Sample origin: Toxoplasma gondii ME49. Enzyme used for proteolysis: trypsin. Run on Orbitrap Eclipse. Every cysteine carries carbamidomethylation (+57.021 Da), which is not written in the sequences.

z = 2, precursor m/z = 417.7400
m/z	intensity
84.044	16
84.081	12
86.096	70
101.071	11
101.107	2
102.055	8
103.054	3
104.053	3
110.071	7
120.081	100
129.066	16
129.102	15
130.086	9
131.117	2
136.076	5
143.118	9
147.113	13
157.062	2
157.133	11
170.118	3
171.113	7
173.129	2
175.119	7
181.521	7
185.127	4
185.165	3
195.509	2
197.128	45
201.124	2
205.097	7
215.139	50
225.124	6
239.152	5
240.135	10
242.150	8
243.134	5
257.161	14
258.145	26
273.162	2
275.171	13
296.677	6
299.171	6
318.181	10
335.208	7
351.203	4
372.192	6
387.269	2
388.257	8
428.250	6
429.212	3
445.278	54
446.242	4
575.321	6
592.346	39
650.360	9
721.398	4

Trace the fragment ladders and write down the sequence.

Precursor m/z = 417.7400, charge = 2+, neutral mass = 833.465 Da.

y series, read from the C-terminus, starting from water plus a proton (19.018):
y1 147.113: +128.095 = K
y2 275.171: +128.058 = Q
y3 388.257: +113.086 = L/I
y4 445.278: +57.021 = G
y5 592.346: +147.068 = F
Gap between the last y ion and the whole peptide (MH+): 242.13 = a gap that fits E + L/I, or K + N (order open)

That gives <gap 242.13>FGLQK; these steps do not settle the rest. Any L could be I.

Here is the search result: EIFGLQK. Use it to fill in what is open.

EI weighs 242.127, for the gap of 242.13.
Peptide mass: 833.465 Da (calculated).

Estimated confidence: confident
Fragment matches:
147.113 → y1
275.171 → y2
388.257 → y3
445.278 → y4
592.346 → y5
296.677 → y5^2+
243.134 → b2
129.102 → y1-18
130.086 → y1-17
257.161 → y2-18
258.145 → y2-17
428.250 → y4-17
575.321 → y5-17
225.124 → b2-18
372.192 → b3-18
429.212 → b4-18
102.055 → a1
215.139 → a2
143.118 → int. GL-28
171.113 → int. GL
205.097 → int. FG
242.150 → int. LQ
299.171 → int. GLQ
318.181 → int. IFG
446.242 → int. FGLQ
84.044 → imm. E-18
84.081 → imm. K-17
86.096 → imm. L/I
101.071 → imm. Q
101.107 → imm. K
120.081 → imm. F